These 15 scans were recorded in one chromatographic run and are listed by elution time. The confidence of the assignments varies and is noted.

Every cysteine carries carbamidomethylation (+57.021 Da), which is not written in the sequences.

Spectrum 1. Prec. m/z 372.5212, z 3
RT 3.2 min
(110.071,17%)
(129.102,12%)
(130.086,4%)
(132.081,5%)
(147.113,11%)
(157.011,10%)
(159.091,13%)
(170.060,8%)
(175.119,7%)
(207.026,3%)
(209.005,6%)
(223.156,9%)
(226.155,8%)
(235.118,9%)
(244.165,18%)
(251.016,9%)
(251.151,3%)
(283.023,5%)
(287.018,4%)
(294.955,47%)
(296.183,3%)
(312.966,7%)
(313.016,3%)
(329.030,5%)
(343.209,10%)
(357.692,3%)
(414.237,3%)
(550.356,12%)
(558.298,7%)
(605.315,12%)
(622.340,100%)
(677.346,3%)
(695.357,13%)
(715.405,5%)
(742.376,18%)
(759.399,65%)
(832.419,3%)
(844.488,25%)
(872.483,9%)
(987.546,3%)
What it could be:
1. WPHHSQPAR: 90%
Mods: none
Monoisotopic mass: 1114.5421 Da
Peak labels: {"110.07": "immonium H", "159.09": "immonium W", "175.12": "y1", "343.21": "y3", "558.30": "y5", "677.35": "y6-H2O", "695.36": "y6", "832.42": "y7"}

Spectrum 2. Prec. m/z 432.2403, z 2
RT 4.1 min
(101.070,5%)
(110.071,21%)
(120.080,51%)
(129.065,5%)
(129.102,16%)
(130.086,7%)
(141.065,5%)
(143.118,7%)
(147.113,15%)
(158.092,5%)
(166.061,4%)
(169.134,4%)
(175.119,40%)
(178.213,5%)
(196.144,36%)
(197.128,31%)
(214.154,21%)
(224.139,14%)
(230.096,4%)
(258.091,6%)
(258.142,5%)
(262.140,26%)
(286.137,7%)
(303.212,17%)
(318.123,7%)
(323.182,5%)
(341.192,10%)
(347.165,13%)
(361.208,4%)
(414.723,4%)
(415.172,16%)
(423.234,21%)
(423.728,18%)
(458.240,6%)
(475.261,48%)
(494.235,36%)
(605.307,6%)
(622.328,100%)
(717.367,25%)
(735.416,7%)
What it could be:
1. QLFGDRK: 60%
2. QIFGDRK: 35%
Peak labels, assuming the first: {"101.07": "a1", "120.08": "immonium F", "129.10": "y1-H2O", "130.09": "y1-NH3", "147.11": "y1", "214.15": "a2", "224.14": "b2-H2O", "303.21": "y2", "423.23": "p-H2O²⁺", "423.73": "p-NH3²⁺", "475.26": "y4", "605.31": "y5-NH3", "622.33": "y5", "717.37": "b6", "735.42": "y6"}

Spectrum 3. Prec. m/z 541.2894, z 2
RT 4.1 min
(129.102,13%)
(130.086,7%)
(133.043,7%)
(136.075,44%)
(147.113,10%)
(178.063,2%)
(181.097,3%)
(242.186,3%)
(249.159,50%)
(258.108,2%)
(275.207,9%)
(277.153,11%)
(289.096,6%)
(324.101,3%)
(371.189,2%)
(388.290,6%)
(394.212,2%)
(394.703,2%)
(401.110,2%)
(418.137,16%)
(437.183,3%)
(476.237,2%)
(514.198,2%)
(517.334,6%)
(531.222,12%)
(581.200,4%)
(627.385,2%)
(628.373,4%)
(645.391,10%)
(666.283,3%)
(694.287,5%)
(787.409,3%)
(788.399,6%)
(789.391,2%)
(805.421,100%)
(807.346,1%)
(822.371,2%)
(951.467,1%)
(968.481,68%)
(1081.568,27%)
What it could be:
1. LYCQELKK: 99%
Mods: only the fixed ones
Monoisotopic mass: 1080.5638 Da
Peak labels: {"129.10": "y1-H2O", "130.09": "y1-NH3", "133.04": "immonium C(cam)", "136.08": "immonium Y", "147.11": "y1", "242.19": "LK internal", "249.16": "a2", "258.11": "QE internal", "275.21": "y2", "277.15": "b2", "289.10": "CQ internal", "324.10": "YC internal", "371.19": "QEL internal", "388.29": "y3", "394.21": "y6-H2O²⁺", "394.70": "y6-NH3²⁺", "418.14": "CQE internal", "437.18": "b3", "476.24": "y7-NH3²⁺", "517.33": "y4", "531.22": "CQEL internal", "581.20": "YCQE internal", "627.39": "y5-H2O", "645.39": "y5", "694.29": "b5", "787.41": "y6-H2O", "788.40": "y6-NH3", "805.42": "y6", "951.47": "y7-NH3", "968.48": "y7", "1081.57": "p"}

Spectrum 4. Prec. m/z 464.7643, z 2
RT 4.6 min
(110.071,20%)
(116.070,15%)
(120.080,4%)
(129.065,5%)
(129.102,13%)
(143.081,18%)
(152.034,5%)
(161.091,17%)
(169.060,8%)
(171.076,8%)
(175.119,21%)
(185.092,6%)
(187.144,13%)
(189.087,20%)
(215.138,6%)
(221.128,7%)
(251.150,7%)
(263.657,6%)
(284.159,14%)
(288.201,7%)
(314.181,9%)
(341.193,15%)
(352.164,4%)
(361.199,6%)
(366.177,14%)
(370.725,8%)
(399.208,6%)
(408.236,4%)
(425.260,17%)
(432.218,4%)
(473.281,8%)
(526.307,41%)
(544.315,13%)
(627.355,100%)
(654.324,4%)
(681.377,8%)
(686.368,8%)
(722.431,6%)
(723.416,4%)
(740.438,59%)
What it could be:
1. STLTTHLR: 99%
Mods: none
Monoisotopic mass: 927.5138 Da
Peak labels: {"110.07": "immonium H", "161.09": "a2", "171.08": "b2-H2O", "175.12": "y1", "187.14": "TL-CO internal", "189.09": "b2", "215.14": "TL internal", "251.15": "HL internal", "263.66": "y4²⁺", "284.16": "b3-H2O", "288.20": "y2", "314.18": "y5²⁺", "370.73": "y6²⁺", "408.24": "y3-NH3", "425.26": "y3", "526.31": "y4", "627.36": "y5", "722.43": "y6-H2O", "723.42": "y6-NH3", "740.44": "y6"}

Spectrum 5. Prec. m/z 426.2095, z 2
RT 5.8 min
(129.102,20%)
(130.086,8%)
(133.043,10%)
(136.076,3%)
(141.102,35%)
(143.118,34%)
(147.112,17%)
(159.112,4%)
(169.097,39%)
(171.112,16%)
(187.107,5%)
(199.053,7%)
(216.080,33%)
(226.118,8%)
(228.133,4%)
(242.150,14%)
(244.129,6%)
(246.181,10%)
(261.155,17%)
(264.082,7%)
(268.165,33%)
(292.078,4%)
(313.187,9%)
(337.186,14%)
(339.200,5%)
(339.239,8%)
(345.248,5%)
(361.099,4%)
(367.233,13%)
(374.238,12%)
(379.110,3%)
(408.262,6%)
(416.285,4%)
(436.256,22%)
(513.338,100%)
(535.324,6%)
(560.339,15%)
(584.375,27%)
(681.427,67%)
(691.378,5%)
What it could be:
1. CMSVLNK: 99%
Mods: only the fixed ones
Monoisotopic mass: 850.4041 Da
Peak labels: {"129.10": "y1-H2O", "130.09": "y1-NH3", "133.04": "a1", "147.11": "y1", "244.13": "y2-NH3", "261.16": "y2", "264.08": "a2", "292.08": "b2", "337.19": "y6-H2O²⁺", "361.10": "b3-H2O", "374.24": "y3", "379.11": "b3", "560.34": "y5", "691.38": "y6"}

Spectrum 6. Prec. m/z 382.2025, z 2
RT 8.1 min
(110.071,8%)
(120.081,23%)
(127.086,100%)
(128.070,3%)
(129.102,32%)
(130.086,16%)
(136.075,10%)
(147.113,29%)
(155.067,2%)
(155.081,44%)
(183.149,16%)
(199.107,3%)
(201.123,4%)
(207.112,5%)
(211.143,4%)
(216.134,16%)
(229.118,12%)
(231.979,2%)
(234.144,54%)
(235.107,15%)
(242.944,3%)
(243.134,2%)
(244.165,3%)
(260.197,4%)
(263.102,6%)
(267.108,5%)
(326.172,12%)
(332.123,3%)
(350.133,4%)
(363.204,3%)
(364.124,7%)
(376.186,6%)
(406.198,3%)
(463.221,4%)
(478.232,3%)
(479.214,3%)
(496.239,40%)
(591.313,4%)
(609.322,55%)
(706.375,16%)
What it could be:
1. GPLDFSK: 99%
Mods: none
Monoisotopic mass: 762.3912 Da
Peak labels: {"120.08": "immonium F", "127.09": "a2", "129.10": "y1-H2O", "130.09": "y1-NH3", "147.11": "y1", "155.08": "b2", "183.15": "PL-CO internal", "201.12": "LD-CO internal", "207.11": "FS-CO internal", "211.14": "PL internal", "216.13": "y2-H2O", "229.12": "LD internal", "234.14": "y2", "235.11": "FS internal", "263.10": "DF internal", "326.17": "PLD internal", "332.12": "DFS-H2O internal", "350.13": "DFS internal", "363.20": "y3-H2O", "376.19": "LDF internal", "463.22": "LDFS internal", "478.23": "y4-H2O", "479.21": "y4-NH3", "496.24": "y4", "591.31": "y5-H2O", "609.32": "y5", "706.38": "y6"}

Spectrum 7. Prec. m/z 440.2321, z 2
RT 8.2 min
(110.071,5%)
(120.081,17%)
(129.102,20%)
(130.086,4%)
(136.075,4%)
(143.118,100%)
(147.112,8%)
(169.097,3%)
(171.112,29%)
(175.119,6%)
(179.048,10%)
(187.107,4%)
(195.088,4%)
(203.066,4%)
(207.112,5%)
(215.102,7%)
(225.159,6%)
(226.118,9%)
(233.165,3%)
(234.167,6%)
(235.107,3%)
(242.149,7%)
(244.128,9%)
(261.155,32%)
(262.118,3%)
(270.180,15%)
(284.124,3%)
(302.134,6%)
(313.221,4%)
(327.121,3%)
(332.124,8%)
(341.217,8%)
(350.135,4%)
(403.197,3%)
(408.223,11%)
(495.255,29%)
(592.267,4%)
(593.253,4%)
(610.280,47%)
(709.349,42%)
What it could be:
1. GLVDSFNK: 99%
Mods: none
Monoisotopic mass: 878.4498 Da
Peak labels: {"120.08": "immonium F", "129.10": "y1-H2O", "130.09": "y1-NH3", "143.12": "a2", "147.11": "y1", "171.11": "b2", "187.11": "VD-CO internal", "203.07": "DS internal", "207.11": "SF-CO internal", "215.10": "VD internal", "235.11": "SF internal", "244.13": "y2-NH3", "261.16": "y2", "262.12": "FN internal", "270.18": "b3", "284.12": "VDS-H2O internal", "302.13": "VDS internal", "332.12": "DSF-H2O internal", "350.14": "DSF internal", "408.22": "y3", "495.26": "y4", "592.27": "y5-H2O", "593.25": "y5-NH3", "610.28": "y5", "709.35": "y6"}

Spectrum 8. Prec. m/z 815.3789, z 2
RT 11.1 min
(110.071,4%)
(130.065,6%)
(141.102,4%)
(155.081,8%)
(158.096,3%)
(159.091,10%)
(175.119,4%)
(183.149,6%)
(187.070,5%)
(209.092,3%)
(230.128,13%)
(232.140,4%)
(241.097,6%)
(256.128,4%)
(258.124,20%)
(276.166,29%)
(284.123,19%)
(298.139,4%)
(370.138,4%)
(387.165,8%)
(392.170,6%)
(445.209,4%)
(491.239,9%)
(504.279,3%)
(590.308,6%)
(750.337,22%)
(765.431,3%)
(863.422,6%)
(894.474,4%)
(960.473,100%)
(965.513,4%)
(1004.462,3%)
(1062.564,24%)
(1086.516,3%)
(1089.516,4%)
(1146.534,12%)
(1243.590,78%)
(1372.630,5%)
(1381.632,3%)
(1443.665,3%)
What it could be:
1. WAEPGEPICVVCGR: 99%
Mods: only the fixed ones
Monoisotopic mass: 1628.7439 Da
Peak labels: {"155.08": "PG internal", "159.09": "immonium W", "175.12": "y1", "187.07": "GE internal", "230.13": "a2", "232.14": "y2", "258.12": "b2", "284.12": "EPG internal", "298.14": "AEP internal", "387.17": "b3", "392.17": "y3", "491.24": "y4", "590.31": "y5", "750.34": "y6", "863.42": "y7", "960.47": "y8", "1089.52": "y9", "1146.53": "y10", "1243.59": "y11", "1372.63": "y12", "1443.67": "y13"}

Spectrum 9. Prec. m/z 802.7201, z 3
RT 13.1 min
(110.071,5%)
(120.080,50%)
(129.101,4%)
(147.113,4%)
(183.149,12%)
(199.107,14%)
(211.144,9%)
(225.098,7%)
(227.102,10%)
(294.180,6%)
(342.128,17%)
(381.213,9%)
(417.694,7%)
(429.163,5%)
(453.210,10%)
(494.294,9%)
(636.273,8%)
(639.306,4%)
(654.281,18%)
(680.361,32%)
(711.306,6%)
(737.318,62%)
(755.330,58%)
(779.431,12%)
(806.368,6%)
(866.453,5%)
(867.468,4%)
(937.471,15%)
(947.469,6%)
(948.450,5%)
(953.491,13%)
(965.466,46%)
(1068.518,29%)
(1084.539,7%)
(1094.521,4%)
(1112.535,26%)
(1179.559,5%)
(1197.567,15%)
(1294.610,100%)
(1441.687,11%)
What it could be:
1. HSLDSNTPLFPEDSSVGELSFK: 99%
Mods: none
Monoisotopic mass: 2405.1387 Da
Peak labels: {"110.07": "immonium H", "120.08": "immonium F", "129.10": "y1-H2O", "147.11": "y1", "183.15": "PL-CO internal", "199.11": "TP internal", "211.14": "PL internal", "225.10": "b2", "227.10": "PE internal", "294.18": "y2", "342.13": "PED internal", "381.21": "y3", "417.69": "b8-H2O²⁺", "429.16": "PEDS internal", "453.21": "b4", "494.29": "y4", "636.27": "b6-H2O", "639.31": "y12-NH3²⁺", "654.28": "b6", "680.36": "y6", "737.32": "b7-H2O", "755.33": "b7", "779.43": "y7", "866.45": "y8", "937.47": "a9", "947.47": "b9-H2O", "948.45": "b9-NH3", "953.49": "y9", "965.47": "b9", "1068.52": "y10", "1084.54": "a10", "1094.52": "b10-H2O", "1112.54": "b10", "1179.56": "y11-H2O", "1197.57": "y11", "1294.61": "y12", "1441.69": "y13"}

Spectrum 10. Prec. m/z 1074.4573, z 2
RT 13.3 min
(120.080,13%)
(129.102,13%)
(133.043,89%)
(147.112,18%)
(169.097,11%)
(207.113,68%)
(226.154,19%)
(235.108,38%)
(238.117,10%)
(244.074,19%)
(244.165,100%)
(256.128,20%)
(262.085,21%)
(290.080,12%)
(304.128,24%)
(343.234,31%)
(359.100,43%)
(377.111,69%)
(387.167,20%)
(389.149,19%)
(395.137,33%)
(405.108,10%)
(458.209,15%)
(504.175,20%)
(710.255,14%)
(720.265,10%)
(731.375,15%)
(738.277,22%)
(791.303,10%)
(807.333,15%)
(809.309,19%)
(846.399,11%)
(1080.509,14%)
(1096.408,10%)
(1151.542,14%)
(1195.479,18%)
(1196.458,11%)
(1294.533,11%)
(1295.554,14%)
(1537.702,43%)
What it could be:
1. SFCTDPASMASFDCEVVPK: 99%
Mods: only the fixed ones
Monoisotopic mass: 2146.9010 Da
Peak labels: {"120.08": "immonium F", "129.10": "y1-H2O", "133.04": "immonium C(cam)", "147.11": "y1", "169.10": "PA internal", "207.11": "a2", "226.15": "y2-H2O", "235.11": "b2", "238.12": "PAS-H2O internal", "244.07": "CT-H2O internal", "244.17": "y2", "256.13": "PAS internal", "262.09": "CT internal", "290.08": "CE internal", "343.23": "y3", "359.10": "CTD-H2O internal", "377.11": "CTD internal", "387.17": "PASM internal", "389.15": "CEV internal", "395.14": "b3", "405.11": "DCE internal", "458.21": "PASMA internal", "504.18": "DCEV internal", "731.38": "y6", "846.40": "y7", "1080.51": "y9", "1151.54": "y10", "1537.70": "y14"}

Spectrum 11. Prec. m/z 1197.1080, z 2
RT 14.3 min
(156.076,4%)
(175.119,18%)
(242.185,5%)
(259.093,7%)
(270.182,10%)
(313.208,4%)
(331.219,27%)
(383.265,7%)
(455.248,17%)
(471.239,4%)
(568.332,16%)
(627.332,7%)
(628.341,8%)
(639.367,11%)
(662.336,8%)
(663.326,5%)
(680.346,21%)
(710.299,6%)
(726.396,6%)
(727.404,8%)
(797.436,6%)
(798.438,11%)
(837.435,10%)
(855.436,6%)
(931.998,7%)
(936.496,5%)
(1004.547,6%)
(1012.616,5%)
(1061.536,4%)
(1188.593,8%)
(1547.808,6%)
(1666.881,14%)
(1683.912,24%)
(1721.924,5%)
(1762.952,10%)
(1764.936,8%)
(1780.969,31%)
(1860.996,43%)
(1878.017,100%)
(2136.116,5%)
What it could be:
1. GAEEEPPPPLQAVLVADSFDRR: 90%
Mods: none
Monoisotopic mass: 2392.2023 Da
Peak labels: {"175.12": "y1", "259.09": "EE internal", "313.21": "y2-H2O", "331.22": "y2", "383.27": "AVLV internal", "662.34": "y5-H2O", "663.33": "y5-NH3", "680.35": "y5", "710.30": "b7", "1061.54": "y9-NH3", "1188.59": "p-NH3²⁺", "1666.88": "y15-NH3", "1683.91": "y15", "1762.95": "y16-H2O", "1780.97": "y16", "1861.00": "y17-NH3", "1878.02": "y17", "2136.12": "y19"}

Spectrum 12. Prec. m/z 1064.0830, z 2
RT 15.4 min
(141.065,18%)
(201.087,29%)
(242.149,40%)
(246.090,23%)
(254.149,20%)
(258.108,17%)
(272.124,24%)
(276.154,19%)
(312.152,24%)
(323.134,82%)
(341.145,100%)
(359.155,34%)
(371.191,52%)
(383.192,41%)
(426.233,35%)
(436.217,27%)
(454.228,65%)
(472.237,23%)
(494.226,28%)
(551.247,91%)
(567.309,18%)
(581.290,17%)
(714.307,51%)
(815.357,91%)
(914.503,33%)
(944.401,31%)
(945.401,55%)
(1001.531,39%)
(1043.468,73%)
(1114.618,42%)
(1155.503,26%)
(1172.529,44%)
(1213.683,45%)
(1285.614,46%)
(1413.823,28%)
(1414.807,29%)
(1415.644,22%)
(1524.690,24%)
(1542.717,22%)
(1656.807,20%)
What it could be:
1. MNIQNISIVLSPTVQISNR: 90%
Mods: none
Monoisotopic mass: 2126.1518 Da
Peak labels: {"246.09": "b2", "914.50": "y8", "1001.53": "y9", "1114.62": "y10", "1413.82": "y13"}

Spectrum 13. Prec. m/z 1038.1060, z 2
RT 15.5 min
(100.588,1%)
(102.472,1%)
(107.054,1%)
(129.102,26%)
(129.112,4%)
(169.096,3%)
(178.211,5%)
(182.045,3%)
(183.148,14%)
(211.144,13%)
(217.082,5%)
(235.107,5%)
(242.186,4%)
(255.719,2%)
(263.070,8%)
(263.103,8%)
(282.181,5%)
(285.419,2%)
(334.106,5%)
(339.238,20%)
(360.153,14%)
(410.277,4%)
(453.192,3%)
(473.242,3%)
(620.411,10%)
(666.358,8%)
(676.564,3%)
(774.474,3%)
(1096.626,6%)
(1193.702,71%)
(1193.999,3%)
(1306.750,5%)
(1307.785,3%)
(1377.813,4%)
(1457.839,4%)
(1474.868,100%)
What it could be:
1. DFPLKPALPPASLAVAAIQR: 90%
Mods: none
Monoisotopic mass: 2074.1939 Da
Peak labels: {"129.11": "immonium R", "169.10": "PA internal", "183.15": "PL-CO internal", "211.14": "PL internal", "235.11": "a2", "242.19": "LK internal", "263.10": "b2", "282.18": "PAL internal", "339.24": "PLK internal", "360.15": "b3", "410.28": "LKPA internal", "473.24": "b4", "620.41": "PLKPAL internal", "1096.63": "y11", "1193.70": "y12", "1377.81": "y14", "1457.84": "y15-NH3", "1474.87": "y15"}

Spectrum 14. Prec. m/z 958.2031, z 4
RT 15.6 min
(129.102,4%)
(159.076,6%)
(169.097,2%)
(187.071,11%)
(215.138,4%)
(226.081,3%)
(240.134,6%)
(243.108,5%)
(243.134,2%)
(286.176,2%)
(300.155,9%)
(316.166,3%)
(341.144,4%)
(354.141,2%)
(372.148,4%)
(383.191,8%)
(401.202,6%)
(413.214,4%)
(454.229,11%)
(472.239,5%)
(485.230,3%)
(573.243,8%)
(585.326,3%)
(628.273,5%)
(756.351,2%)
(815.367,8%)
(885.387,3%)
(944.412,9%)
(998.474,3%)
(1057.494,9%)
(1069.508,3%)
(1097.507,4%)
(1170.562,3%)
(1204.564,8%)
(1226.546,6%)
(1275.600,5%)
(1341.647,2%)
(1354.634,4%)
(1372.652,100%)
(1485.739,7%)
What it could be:
1. DALTAIEKPTGDEQSSGCLENQLPAFLEELCHEK: 90%
Mods: only the fixed ones
Monoisotopic mass: 3828.7822 Da
Peak labels: {"129.10": "y1-H2O", "159.08": "a2", "169.10": "PA internal", "187.07": "b2", "215.14": "LT internal", "243.11": "NQ internal", "243.13": "IE internal", "286.18": "ALT internal", "300.16": "b3", "316.17": "PAF internal", "354.14": "ENQ-H2O internal", "372.15": "ENQ internal", "383.19": "b4-H2O", "401.20": "b4", "413.21": "y3", "454.23": "b5-H2O", "472.24": "b5", "485.23": "LENQ internal", "573.24": "y4", "585.33": "b6", "815.37": "y6", "944.41": "y7", "1057.49": "y8", "1204.56": "y9", "1275.60": "y10", "1341.65": "b13", "1354.63": "y11-H2O", "1372.65": "y11", "1485.74": "y12"}

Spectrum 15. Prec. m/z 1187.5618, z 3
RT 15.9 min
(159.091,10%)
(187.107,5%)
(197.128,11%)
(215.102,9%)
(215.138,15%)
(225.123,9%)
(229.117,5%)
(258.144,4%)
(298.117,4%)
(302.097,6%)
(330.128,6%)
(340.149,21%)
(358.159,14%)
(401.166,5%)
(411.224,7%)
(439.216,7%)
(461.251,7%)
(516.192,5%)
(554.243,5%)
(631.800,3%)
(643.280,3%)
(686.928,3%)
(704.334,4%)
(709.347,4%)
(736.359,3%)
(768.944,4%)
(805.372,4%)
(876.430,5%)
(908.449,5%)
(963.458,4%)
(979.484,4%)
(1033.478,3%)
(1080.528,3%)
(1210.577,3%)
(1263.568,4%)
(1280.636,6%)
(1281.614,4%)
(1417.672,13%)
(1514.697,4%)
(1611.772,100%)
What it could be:
1. ELDVDADFVETSELWSLPPHAETATASSTWQK: 90%
Mods: none
Monoisotopic mass: 3559.6631 Da
Peak labels: {"159.09": "immonium W", "187.11": "DV-CO internal", "215.10": "DV internal", "215.14": "a2", "225.12": "b2-H2O", "229.12": "LD internal", "258.14": "y2-NH3", "302.10": "DAD internal", "330.13": "DVD internal", "340.15": "b3-H2O", "358.16": "b3", "401.17": "DVDA internal", "439.22": "b4-H2O", "461.25": "y3", "554.24": "b5-H2O", "631.80": "y12-H2O²⁺", "709.35": "y13²⁺", "736.36": "y6", "908.45": "y8", "979.48": "y9", "1080.53": "y10", "1263.57": "y12-NH3", "1280.64": "y12", "1417.67": "y13", "1514.70": "y14", "1611.77": "y15"}

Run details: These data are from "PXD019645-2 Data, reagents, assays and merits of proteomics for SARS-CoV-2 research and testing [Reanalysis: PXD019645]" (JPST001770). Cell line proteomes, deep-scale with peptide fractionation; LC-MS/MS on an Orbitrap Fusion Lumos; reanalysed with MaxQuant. The digestion used trypsin. Instrument: Orbitrap Fusion Lumos.